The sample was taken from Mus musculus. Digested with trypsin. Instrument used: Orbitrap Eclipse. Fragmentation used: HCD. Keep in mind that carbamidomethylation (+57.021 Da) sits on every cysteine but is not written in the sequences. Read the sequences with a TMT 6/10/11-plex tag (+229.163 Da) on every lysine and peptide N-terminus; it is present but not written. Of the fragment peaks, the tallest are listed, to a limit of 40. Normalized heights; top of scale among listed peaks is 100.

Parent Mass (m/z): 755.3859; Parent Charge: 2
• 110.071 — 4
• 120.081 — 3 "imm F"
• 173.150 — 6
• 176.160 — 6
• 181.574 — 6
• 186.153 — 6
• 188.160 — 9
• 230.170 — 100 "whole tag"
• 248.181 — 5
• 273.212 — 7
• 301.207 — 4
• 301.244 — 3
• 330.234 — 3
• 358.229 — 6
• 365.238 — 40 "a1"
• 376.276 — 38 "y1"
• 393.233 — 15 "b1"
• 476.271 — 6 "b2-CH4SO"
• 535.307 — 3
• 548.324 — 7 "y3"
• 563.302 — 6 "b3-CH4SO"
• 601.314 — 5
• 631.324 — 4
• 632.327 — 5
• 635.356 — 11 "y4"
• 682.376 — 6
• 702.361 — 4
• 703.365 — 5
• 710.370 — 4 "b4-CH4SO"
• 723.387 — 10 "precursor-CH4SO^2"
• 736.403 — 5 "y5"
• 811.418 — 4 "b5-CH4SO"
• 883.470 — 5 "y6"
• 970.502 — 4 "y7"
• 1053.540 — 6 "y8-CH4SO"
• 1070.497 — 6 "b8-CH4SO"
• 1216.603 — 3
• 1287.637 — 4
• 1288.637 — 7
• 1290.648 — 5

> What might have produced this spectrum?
{"YM(+15.99)SFTSGDK": "firm, 99%"}

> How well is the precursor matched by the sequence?
The theoretical value, m/z 755.3866, yields a relative error of -0.9 ppm.

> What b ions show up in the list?
b1.

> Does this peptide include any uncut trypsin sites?
No site was missed.

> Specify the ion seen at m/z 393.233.
You are looking at b1 at m/z 393.233, which corresponds to the first residue (Y), charge 1+.